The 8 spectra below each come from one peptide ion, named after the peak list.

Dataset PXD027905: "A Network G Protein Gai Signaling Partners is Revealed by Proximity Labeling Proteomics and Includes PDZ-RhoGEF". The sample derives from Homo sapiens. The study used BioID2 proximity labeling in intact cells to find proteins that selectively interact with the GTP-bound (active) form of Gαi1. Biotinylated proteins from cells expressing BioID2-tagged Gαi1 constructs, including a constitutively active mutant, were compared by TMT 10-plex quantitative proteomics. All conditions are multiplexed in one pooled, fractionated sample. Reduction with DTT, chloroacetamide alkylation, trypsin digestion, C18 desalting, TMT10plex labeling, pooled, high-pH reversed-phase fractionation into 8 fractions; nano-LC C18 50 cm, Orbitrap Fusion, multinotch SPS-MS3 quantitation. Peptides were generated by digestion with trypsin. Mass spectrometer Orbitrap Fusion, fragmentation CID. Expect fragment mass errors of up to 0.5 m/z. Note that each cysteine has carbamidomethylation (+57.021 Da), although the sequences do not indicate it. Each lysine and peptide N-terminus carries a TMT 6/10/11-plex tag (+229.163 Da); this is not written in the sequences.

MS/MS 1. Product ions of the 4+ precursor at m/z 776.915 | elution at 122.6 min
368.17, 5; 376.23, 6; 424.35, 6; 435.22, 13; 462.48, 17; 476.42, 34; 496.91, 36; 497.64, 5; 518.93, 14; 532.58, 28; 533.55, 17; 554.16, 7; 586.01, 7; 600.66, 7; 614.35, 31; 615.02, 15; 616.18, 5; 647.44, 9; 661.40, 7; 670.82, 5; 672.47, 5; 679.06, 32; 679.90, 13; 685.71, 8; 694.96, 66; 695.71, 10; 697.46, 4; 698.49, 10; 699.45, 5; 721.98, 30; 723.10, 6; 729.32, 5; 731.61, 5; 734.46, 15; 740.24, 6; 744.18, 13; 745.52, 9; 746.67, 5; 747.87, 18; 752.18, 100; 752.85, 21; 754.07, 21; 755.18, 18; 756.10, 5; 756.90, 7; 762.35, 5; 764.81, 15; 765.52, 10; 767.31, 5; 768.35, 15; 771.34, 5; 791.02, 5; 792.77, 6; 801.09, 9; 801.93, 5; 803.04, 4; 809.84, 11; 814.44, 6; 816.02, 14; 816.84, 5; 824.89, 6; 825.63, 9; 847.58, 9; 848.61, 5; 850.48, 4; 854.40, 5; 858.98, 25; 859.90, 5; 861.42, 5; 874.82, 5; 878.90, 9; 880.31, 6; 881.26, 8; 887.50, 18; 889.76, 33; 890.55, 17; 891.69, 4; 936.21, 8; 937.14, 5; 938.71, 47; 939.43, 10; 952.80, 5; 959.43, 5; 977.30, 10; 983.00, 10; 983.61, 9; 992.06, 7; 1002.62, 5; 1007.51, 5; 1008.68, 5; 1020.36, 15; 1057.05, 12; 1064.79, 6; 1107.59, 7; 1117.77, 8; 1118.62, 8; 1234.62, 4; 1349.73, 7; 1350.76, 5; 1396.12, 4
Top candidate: YEVLLCVQDHDDPAIDVCKK [0.99]
Annotated peaks: 694.96 y8^2, 496.91 y4^2, 858.98 b12^2, 734.46 b4, 744.18 b10^2, 1057.05 b16^2, 809.84 y10^2, 878.90 y11^2, 847.58 b5, 936.21 y12^2, 1349.73 b9, 1107.59 y5, 376.23 y1, 848.61 b5+i, 1350.76 b9+i, 1007.51 b6, 1234.62 b8

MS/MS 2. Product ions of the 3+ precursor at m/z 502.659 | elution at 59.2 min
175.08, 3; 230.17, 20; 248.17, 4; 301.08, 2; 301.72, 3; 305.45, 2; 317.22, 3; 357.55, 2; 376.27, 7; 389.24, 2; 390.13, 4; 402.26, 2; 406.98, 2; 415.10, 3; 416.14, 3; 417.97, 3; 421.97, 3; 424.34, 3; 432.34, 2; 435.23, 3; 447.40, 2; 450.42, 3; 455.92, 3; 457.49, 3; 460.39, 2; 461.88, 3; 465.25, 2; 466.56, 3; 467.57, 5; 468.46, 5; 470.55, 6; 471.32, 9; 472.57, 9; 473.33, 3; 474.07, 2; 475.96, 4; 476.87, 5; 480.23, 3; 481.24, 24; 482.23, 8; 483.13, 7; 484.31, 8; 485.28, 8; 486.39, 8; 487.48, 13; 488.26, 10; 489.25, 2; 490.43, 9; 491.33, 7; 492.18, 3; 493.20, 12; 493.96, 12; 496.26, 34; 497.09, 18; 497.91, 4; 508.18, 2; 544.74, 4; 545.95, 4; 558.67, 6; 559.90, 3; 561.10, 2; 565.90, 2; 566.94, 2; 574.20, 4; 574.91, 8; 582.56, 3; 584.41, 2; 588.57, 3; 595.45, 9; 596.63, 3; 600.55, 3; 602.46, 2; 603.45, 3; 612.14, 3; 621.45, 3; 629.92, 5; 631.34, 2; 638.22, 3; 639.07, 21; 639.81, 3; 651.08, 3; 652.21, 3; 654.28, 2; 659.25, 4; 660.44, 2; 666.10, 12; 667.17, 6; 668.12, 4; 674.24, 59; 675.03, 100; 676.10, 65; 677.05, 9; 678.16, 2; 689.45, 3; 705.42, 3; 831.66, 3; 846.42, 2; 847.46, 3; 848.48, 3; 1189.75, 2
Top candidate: STQLNKK [0.85]; another sequence or form [0.15]
Annotated peaks: 481.24 y4^2, 595.45 y6^2, 376.27 y1, 659.25 b4, 317.22 b1, 847.46 y3, 565.90 b6^2, 1189.75 y6

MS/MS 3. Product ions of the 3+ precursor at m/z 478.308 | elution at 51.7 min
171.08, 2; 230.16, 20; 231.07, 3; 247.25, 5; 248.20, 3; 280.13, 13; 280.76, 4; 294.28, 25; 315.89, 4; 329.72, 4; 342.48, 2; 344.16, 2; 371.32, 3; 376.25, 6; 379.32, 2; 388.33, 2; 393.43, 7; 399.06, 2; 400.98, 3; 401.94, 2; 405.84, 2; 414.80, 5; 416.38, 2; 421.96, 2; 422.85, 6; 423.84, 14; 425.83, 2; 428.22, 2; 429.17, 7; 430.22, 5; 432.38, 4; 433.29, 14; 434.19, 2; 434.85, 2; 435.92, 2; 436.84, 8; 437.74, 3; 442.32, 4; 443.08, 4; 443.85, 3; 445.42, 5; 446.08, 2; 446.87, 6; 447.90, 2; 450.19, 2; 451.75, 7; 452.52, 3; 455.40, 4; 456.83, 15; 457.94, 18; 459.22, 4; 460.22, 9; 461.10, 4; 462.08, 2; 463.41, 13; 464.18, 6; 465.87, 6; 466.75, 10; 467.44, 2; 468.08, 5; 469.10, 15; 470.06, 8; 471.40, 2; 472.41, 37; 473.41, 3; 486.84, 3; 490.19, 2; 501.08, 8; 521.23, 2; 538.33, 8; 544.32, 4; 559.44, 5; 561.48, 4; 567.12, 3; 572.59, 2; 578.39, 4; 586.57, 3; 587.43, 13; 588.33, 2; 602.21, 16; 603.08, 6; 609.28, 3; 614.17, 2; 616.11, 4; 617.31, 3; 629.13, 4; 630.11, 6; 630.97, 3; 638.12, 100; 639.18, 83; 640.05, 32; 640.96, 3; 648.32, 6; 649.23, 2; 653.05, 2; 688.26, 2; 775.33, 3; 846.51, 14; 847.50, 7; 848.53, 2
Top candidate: KPTSQGK [0.99]
Annotated peaks: 472.41 precursor-H2O^3, 294.28 b1^2, 433.29 y2, 423.84 y6^2, 846.51 y6, 587.43 b1, 501.08 b5^2, 847.50 y6+i, 648.32 y4, 376.25 y1, 588.33 b1+i, 649.23 y4+i, 434.19 y2+i

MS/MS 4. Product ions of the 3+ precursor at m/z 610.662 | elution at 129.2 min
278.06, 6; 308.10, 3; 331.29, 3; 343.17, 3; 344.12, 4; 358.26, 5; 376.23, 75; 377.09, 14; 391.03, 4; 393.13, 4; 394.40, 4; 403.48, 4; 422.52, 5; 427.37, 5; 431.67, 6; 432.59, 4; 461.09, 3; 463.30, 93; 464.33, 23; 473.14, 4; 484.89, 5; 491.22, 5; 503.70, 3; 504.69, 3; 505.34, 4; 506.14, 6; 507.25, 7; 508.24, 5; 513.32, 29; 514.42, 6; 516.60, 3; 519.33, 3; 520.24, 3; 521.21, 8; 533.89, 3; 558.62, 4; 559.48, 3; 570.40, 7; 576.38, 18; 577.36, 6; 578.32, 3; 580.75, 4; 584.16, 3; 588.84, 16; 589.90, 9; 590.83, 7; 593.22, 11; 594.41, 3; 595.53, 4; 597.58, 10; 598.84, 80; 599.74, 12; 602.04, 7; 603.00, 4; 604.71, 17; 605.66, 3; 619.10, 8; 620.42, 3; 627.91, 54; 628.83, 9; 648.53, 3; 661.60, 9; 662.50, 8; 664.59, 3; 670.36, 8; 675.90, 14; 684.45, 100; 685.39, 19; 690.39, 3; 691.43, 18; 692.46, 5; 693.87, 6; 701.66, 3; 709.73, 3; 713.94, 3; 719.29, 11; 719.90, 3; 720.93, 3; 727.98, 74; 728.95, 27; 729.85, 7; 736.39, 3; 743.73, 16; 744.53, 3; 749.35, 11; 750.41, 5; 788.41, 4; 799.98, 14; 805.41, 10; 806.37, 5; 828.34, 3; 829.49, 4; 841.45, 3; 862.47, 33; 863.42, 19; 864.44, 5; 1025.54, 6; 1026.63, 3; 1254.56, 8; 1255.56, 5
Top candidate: GTMTEIYNDLSK [0.99]
Annotated peaks: 684.45 b10^2, 463.30 y2, 376.23 y1, 727.98 b11^2, 627.91 b9^2, 862.47 b6, 513.32 b7^2, 464.33 y2+i, 863.42 b6+i, 576.38 y3, 691.43 y4, 604.71 precursor-H2O^3, 377.09 y1+i, 749.35 b5, 719.29 b11-H2O^2 or b11-NH3^2, 805.41 y5, 1254.56 b9, 1025.54 b7, 577.36 y3+i, 1255.56 b9+i, 358.26 y1-H2O, 692.46 y4+i, 750.41 b5+i, 484.89 y6^2, 806.37 y5+i, 788.41 y5-NH3, 620.42 b4, 519.33 b3, 1026.63 b7+i

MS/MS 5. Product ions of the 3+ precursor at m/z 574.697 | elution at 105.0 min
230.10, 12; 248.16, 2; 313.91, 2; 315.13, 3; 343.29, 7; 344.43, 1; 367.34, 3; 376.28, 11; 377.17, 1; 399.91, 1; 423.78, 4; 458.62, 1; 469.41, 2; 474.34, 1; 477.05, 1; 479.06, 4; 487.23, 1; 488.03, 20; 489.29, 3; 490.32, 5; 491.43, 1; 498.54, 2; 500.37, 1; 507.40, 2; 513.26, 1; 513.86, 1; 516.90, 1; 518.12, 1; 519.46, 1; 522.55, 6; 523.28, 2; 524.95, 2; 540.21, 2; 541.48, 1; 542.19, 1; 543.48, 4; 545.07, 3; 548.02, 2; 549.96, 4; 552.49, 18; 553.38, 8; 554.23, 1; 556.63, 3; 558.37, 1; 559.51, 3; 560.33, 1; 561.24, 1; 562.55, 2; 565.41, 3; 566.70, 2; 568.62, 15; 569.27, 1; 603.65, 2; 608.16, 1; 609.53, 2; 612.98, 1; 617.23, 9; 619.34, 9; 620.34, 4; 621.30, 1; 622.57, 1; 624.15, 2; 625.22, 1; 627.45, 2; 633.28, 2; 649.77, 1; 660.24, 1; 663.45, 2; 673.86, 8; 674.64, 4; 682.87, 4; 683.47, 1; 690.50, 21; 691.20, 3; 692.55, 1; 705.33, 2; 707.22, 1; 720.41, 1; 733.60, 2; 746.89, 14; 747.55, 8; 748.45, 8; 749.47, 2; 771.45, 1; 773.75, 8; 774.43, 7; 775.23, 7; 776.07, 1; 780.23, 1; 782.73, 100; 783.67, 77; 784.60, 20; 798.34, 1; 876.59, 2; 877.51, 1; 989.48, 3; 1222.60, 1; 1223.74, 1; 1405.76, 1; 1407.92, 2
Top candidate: LFEEQLKK [0.99]
Annotated peaks: 690.50 y7^2, 488.03 y4^2, 552.49 y5^2, 568.62 precursor-H2O^3, 376.28 y1, 617.23 y6^2, 619.34 b3, 673.86 b7^2, 748.45 b4, 343.29 b1, 490.32 b2, 423.78 y3^2, 620.34 b3+i, 543.48 y5-H2O^2, 367.34 y2^2, 989.48 b6, 876.59 b5, 733.60 y2, 749.47 b4+i, 877.51 b5+i, 491.43 b2+i, 377.17 y1+i

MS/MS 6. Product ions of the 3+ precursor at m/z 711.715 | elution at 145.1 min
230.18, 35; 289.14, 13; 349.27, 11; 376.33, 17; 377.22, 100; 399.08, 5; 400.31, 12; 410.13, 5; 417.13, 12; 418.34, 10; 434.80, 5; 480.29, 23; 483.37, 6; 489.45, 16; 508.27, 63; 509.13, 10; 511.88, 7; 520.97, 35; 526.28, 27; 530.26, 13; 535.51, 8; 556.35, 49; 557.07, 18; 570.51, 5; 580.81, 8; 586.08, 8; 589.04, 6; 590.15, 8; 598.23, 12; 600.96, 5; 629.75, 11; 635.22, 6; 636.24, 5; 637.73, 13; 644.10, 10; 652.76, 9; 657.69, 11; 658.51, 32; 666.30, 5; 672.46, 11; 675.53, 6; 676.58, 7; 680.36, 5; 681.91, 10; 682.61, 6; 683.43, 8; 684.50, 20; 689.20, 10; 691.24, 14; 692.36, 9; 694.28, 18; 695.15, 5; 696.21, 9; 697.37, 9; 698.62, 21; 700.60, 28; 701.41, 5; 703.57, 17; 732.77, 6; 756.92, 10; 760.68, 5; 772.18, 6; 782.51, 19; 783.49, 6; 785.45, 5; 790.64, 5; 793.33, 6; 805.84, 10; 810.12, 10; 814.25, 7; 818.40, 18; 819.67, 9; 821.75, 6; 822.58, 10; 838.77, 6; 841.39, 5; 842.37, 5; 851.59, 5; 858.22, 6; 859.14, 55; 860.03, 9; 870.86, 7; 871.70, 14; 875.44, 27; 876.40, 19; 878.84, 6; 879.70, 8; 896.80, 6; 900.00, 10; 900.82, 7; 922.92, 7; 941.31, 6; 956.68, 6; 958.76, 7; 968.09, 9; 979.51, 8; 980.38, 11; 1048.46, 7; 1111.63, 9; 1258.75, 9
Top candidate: LQVLVEEAFGCQLQNR [0.90]
Annotated peaks: 859.14 b13^2, 556.35 b8^2, 520.97 b7^2, 658.51 b10^2 or y5, 875.44 y7, 782.51 b5 or y13^2, 876.40 y7+i, 818.40 y6, 289.14 y2, 530.26 y4, 417.13 y3, 1258.75 b9, 1111.63 b8, 683.43 b4, 511.88 y8^2, 570.51 b3

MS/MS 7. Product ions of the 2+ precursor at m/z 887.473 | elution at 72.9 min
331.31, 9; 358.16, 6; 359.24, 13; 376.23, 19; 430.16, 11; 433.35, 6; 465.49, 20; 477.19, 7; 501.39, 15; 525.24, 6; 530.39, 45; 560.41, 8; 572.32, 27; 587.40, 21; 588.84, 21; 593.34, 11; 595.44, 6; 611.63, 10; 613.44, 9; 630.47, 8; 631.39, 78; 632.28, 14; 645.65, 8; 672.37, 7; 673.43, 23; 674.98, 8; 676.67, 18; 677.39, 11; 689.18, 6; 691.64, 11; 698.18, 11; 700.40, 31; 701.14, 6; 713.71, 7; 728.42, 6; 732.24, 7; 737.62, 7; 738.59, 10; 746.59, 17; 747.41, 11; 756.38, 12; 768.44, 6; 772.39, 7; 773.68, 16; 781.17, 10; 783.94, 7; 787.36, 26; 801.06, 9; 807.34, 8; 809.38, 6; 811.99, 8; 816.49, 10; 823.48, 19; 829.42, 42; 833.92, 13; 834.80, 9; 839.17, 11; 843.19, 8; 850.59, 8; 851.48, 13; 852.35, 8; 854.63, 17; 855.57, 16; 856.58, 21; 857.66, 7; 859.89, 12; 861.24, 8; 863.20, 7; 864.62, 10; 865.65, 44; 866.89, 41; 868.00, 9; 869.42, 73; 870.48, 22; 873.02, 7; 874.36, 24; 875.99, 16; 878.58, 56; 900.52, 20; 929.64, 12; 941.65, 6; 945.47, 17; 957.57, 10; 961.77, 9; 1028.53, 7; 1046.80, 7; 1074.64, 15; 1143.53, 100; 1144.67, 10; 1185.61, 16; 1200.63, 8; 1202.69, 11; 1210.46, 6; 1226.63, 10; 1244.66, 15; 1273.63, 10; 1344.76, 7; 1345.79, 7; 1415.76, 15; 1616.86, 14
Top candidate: EAAAQEAGADTPGK [0.99]
Annotated peaks: 1143.53 b10, 631.39 y4, 878.58 precursor-H2O^2, 530.39 y3, 829.42 b6, 700.40 b5, 572.32 b4, 874.36 y7, 900.52 b7, 376.23 y1, 945.47 y8, 1185.61 y10-NH3, 1244.66 b11, 1074.64 y9, 1415.76 y13, 501.39 b3, 632.28 y4+i, 359.24 b1, 1202.69 y10, 430.16 b2, 1226.63 b11-H2O, 1144.67 b10+i, 957.57 b8, 1273.63 y11, 331.31 a1, 1028.53 b9, 1344.76 y12, 1345.79 y12+i, 672.37 a5, 358.16 y1-H2O, 728.42 y5-H2O, 433.35 y2

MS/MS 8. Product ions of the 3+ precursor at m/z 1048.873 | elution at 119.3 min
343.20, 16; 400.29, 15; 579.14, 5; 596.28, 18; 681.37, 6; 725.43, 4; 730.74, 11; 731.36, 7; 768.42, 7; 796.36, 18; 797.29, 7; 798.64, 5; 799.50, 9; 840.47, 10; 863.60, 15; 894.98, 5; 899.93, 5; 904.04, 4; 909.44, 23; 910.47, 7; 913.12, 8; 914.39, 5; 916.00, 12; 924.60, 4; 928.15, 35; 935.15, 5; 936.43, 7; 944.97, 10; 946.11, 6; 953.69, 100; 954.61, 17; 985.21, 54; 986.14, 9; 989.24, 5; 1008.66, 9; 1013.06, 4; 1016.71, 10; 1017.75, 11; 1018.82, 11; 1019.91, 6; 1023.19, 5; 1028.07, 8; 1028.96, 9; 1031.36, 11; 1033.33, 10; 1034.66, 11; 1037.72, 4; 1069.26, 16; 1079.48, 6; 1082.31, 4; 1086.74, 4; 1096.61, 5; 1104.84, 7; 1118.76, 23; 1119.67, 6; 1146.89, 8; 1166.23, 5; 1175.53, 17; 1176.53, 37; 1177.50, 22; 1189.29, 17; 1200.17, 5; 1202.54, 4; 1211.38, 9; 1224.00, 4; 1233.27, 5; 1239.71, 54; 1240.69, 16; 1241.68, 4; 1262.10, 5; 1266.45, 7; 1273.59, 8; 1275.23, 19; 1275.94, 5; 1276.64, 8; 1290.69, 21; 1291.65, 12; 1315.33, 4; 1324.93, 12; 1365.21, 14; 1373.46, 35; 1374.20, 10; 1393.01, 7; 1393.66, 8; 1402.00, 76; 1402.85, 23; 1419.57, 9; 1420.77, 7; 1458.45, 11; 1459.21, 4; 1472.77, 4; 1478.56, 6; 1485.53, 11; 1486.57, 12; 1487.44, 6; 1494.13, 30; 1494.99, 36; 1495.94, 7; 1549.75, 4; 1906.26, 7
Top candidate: IGPPSSPSATDKEENPAVLAENCFR [0.99]
Annotated peaks: 953.69 y14^2, 1402.00 y24^2, 1239.71 b11, 985.21 b15^2, 1176.53 y10, 928.15 b14^2, 1373.46 y23^2, 909.44 y7, 1118.76 b18^2, 1177.50 y10+i, 1290.69 y11, 1275.23 b21^2, 796.36 y6, 596.28 y4, 1189.29 y19^2, 1175.53 b19^2, 1240.69 b11+i, 1069.26 b17^2, 343.20 b1, 863.60 b13^2, 400.29 b2, 916.00 y23^3, 1324.93 y22^2, 1291.65 y11+i, 944.97 y14-NH3^2 or y14-H2O^2, 1008.66 y8, 1419.57 y12, 1273.59 y11-NH3, 1420.77 y12+i, 797.29 y6+i, 768.42 b6, 910.47 y7+i, 681.37 b5, 1079.48 y9, 1166.23 b19-H2O^2, 1096.61 a10, 725.43 y5